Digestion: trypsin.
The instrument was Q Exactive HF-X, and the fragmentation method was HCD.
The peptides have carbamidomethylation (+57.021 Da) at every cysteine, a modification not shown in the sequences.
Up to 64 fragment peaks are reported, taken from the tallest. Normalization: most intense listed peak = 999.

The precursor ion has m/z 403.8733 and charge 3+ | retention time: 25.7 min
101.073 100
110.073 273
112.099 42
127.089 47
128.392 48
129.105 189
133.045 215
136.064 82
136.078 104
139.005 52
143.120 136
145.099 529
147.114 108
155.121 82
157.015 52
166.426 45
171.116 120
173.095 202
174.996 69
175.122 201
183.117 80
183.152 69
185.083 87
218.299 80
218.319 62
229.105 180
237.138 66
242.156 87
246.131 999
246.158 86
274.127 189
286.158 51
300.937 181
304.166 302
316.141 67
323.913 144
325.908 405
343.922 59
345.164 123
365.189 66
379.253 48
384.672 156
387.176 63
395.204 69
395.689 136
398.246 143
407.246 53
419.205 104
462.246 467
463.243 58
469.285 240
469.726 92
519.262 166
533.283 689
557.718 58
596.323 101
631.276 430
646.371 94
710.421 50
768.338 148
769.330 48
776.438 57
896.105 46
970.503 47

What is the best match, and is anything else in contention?
TAVAVHPDDER
Posterior probability: 0.99

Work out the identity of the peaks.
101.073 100 unassigned
110.073 273 imm. H
112.099 42 unassigned
127.089 47 unassigned
128.392 48 unassigned
129.105 189 unassigned
133.045 215 unassigned
136.064 82 unassigned
136.078 104 unassigned
139.005 52 unassigned
143.120 136 unassigned
145.099 529 a2
147.114 108 unassigned
155.121 82 unassigned
157.015 52 unassigned
166.426 45 unassigned
171.116 120 unassigned
173.095 202 b2
174.996 69 unassigned
175.122 201 y1
183.117 80 unassigned
183.152 69 unassigned
185.083 87 unassigned
218.299 80 unassigned
218.319 62 unassigned
229.105 180 unassigned
237.138 66 unassigned
242.156 87 internal AVA
246.131 999 unassigned
246.158 86 unassigned
274.127 189 unassigned
286.158 51 y2-H2O
300.937 181 unassigned
304.166 302 y2
316.141 67 y5(2+)
323.913 144 unassigned
325.908 405 unassigned
343.922 59 unassigned
345.164 123 unassigned
365.189 66 unassigned
379.253 48 unassigned
384.672 156 y6(2+)
387.176 63 unassigned
395.204 69 unassigned
395.689 136 unassigned
398.246 143 unassigned
407.246 53 internal VAVH
419.205 104 unassigned
462.246 467 unassigned
463.243 58 unassigned
469.285 240 unassigned
469.726 92 y8(2+)
519.262 166 y9(2+)
533.283 689 unassigned
557.718 58 unassigned
596.323 101 unassigned
631.276 430 y5
646.371 94 unassigned
710.421 50 unassigned
768.338 148 y6
769.330 48 unassigned
776.438 57 unassigned
896.105 46 unassigned
970.503 47 unassigned

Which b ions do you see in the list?
b2.

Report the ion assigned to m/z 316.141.
For m/z 316.141, the assignment is y5(2+): the last 5 residues (PDDER), charge 2+.